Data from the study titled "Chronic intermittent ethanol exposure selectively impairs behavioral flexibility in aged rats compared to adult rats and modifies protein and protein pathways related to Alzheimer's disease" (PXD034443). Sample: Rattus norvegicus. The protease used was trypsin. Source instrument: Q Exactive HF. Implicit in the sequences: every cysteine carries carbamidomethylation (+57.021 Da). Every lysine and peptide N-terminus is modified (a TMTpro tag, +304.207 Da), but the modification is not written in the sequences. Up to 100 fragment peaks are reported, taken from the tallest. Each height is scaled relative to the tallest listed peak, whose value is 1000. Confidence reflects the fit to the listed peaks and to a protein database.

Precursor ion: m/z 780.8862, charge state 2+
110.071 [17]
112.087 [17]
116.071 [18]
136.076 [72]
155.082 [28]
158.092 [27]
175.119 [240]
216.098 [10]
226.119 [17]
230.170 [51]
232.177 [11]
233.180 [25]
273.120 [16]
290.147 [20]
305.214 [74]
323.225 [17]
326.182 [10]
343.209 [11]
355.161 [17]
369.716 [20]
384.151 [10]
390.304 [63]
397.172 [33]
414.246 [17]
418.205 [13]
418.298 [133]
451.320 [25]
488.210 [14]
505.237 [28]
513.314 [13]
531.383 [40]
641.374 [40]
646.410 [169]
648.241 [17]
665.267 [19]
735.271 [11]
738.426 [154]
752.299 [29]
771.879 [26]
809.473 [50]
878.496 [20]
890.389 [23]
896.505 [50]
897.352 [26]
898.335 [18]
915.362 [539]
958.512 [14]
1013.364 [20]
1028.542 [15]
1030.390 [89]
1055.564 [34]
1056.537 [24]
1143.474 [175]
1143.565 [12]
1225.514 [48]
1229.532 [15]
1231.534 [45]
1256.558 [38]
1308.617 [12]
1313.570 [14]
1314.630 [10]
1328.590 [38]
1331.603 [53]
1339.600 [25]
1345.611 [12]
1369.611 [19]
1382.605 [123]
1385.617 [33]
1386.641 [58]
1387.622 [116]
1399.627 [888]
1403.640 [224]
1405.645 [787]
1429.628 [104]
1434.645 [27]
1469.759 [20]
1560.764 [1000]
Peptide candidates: {"ILDYSCSQDR": 0.99}
Modifications: only the fixed ones; Molecular formula: C59[13C]7H106N16[15N]2O23S; Monoisotopic mass: 1559.7574 Da; Precursor error: +0.3 ppm; Bonds covered: 9 of 9; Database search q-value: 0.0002; Precursor neutral mass: 1559.758 Da; Stretches of unproven order: none
Peaks accounted for: imm R-NH3 112.09; imm Y 136.08; y(1)-NH3 158.09; y(1) 175.12; y(2)-NH3 273.12; y(2) 290.15; intact tag 305.21; a(1) 390.30; y(3) 418.21; b(1) 418.30; y(4)-NH3 488.21; y(4) 505.24; b(2) 531.38; b(3) 646.41; y(5)-NH3 648.24; y(5) 665.27; y(6)-NH3 735.27; y(6) 752.30; p-H2O 2+ 771.88; b(4) 809.47; b(5)-H2O 878.50; b(5) 896.51; y(7)-H2O 897.35; y(7)-NH3 898.34; y(7) 915.36; y(8)-NH3 1013.36; a(6) 1028.54; y(8) 1030.39; b(6) 1056.54; y(9) 1143.47; b(7) 1143.57; b(9) 1386.64; p 1560.76